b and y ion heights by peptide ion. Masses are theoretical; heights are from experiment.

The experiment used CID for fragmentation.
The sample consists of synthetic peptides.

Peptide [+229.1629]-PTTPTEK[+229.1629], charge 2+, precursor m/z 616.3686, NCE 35
376.276	31	y1
428.271	20	b2
505.318	8	y2
529.318	50	b3
606.366	11	y3
626.371	2	b4
703.419	100	y4
727.419	4	b5
804.466	22	y5
856.461	23	b6
905.514	11	y6

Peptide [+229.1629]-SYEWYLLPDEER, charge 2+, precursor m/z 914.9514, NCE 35
304.162	49	y2
317.202	17	b1
433.204	94	y3
480.266	36	b2
548.231	6	y4
609.308	100	b3
610.801	66	y9++
645.284	98	y5
675.322	2	y10++
756.854	19	y11++
758.368	55	y6
795.387	55	b4
871.452	68	y7
958.451	70	b5
1034.515	43	y8
1071.535	96	b6
1184.619	85	b7
1220.595	49	y9
1349.637	9	y10
1396.699	21	b9
1525.741	6	b10
1654.784	11	b11

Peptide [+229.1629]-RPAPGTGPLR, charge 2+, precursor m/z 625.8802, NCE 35
385.256	3	y3
386.271	30	b1
433.756	2	b7++
442.277	3	y4
482.282	3	b8++
483.324	2	b2
538.824	14	b9++
543.325	2	y5
554.361	4	b3
600.346	1	y6
697.399	4	y7
768.436	1	y8
809.483	2	b6
865.489	100	y9
866.505	28	b7
1076.641	16	b9

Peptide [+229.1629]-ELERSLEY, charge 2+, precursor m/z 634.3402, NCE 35
311.124	1	y2
359.213	10	b1
379.224	13	b4++
422.740	12	b5++
424.208	2	y3
472.297	7	b2
479.282	14	b6++
543.803	100	b7++
601.339	20	b3
667.341	15	y5
757.441	2	b4
796.384	4	y6
909.468	16	y7
957.557	4	b6
1086.599	2	b7

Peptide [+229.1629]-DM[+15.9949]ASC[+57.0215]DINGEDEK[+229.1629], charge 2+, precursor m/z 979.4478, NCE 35
345.197	30	b1
376.276	20	y1
492.233	7	b2
505.318	89	y2
517.272	1	y7++
563.270	7	b3
620.345	20	y3
650.302	5	b4
698.317	1	y10++
749.388	10	y4
806.409	34	y5
807.353	3	y12++
810.332	2	b5
920.452	30	y6
925.359	96	b6
1033.536	100	y7
1038.443	14	b7
1148.563	10	y8
1152.486	14	b8
1209.508	3	b9
1308.594	8	y9
1338.550	16	b10
1395.626	22	y10
1453.577	53	b11
1466.663	7	y11
1582.620	13	b12
1613.698	25	y12

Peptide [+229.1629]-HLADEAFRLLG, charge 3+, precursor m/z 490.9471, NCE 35
189.123	2	y2
229.658	1	y4++
240.660	10	b2++
276.179	15	b3++
302.207	3	y3
303.192	2	y5++
333.692	40	b4++
338.711	1	y6++
367.229	24	b1
398.214	41	b5++
403.232	5	y7++
433.732	57	b6++
458.309	27	y4
460.745	8	y8++
480.313	15	b2
507.266	1	b7++
551.350	16	b3
552.806	6	y10++
585.317	8	b8++
605.377	45	y5
641.859	100	b9++
666.377	7	b4
676.414	30	y6
698.401	13	b10++
795.420	3	b5
805.457	12	y7
866.457	2	b6
920.484	14	y8
991.521	1	y9

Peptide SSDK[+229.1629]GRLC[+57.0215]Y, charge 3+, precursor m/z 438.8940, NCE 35
175.071	8	b2
182.081	41	y1
290.098	3	b3
324.182	22	b4++
334.663	2	y5++
342.112	8	y2
352.692	5	b5++
430.743	67	b6++
455.196	4	y3
487.285	29	b7++
513.292	20	y6++
567.300	100	b8++
570.805	64	y7++
611.297	3	y4
614.321	8	y8++
668.318	15	y5

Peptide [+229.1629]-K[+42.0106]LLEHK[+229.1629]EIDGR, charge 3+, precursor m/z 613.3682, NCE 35
230.629	2	y4++
232.140	16	y2
400.276	3	b1
460.251	4	y4
513.360	2	b2
542.309	10	y7++
625.405	3	b6++
626.444	2	b3
663.372	1	y9++
689.927	8	b7++
719.914	2	y10++
746.469	3	b8++
755.486	8	b4
803.982	100	b9++
832.493	5	b10++

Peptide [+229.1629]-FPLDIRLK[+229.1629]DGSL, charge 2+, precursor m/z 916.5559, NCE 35
377.239	9	b1
509.316	1	y7++
565.858	13	y8++
587.375	2	b3
702.402	46	b4
721.468	4	b8++
728.440	8	y11++
748.440	2	y5
778.982	100	b9++
807.493	2	b10++
815.486	2	b5
851.009	19	b11++
861.524	4	y6
971.588	1	b6
1017.625	3	y7
1130.709	42	y8
1245.736	1	y9
1455.873	10	y11

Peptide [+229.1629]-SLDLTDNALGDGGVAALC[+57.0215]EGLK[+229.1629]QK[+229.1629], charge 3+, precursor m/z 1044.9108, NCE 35
317.202	1	b1
376.276	15	y1
430.286	4	b2
431.300	6	y3++
487.842	4	y4++
504.334	6	y2
516.352	17	y5++
545.313	46	b3
658.397	17	b4
660.889	15	y7++
717.431	15	y8++
752.950	11	y9++
759.445	8	b5
788.468	7	y10++
838.003	4	y11++
861.592	14	y3
866.513	8	y12++
874.472	56	b6
895.024	100	y13++
974.676	7	y4
981.048	43	y15++
988.515	18	b7
1031.698	21	y5
1037.590	6	y16++
1059.552	19	b8
1073.109	11	y17++
1130.130	71	y18++
1160.740	10	y6
1172.636	24	b9
1187.644	12	y19++
1229.657	12	b10
1238.167	19	y20++
1294.710	76	y21++
1315.199	22	b22++
1320.771	22	y7
1344.684	68	b11
1352.223	12	y22++
1379.228	15	b23++
1401.706	8	b12
1408.765	7	y23++
1433.855	15	y8
1458.727	8	b13
1504.892	15	y9
1557.796	12	b14
1575.929	17	y10
1628.833	6	b15
1674.998	4	y11
1699.870	6	b16
1732.019	1	y12
1789.041	6	y13
1812.954	3	b17
1961.089	3	y15
1972.985	3	b18